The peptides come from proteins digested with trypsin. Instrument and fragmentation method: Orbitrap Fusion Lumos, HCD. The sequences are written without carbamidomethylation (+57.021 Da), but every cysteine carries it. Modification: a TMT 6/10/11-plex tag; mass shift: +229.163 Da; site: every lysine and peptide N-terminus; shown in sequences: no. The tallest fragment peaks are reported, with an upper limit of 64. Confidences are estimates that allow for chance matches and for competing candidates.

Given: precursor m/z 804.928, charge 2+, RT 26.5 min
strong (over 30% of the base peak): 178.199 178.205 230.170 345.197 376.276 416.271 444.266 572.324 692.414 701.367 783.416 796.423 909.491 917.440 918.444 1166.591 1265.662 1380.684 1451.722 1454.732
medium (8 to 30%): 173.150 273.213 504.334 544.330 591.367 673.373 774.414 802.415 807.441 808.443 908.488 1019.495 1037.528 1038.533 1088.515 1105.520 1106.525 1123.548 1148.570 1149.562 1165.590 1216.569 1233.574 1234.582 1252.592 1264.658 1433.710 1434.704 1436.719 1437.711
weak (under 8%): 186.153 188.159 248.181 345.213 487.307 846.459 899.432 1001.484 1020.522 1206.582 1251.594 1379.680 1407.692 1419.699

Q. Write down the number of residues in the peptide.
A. 10 residues long.

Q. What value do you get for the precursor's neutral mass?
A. 1607.841 Da; that is (m/z − 1.00728) times 2.

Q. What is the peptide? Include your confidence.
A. DVQETDTSQK, high

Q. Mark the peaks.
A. cleaved tag 230.170 | b1 345.197 | y1 376.276 | a2 416.271 | b2 444.266 | y2-NH3 487.307 | y2 504.334 | a3 544.330 | b3 572.324 | y3 591.367 | a4 673.373 | y4 692.414 | b4 701.367 | a5 774.414 | b5 802.415 | y5 807.441 | b6-H2O 899.432 | y6 908.488 | y6 iso1 909.491 | b6 917.440 | y7 1037.528 | b8 1105.520 | y8-NH3 1148.570 | y8 1165.590 | b9 1233.574 | y9 1264.658

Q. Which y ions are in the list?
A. y1, y2, y3, y4, y5, y6, y7, y8 and y9.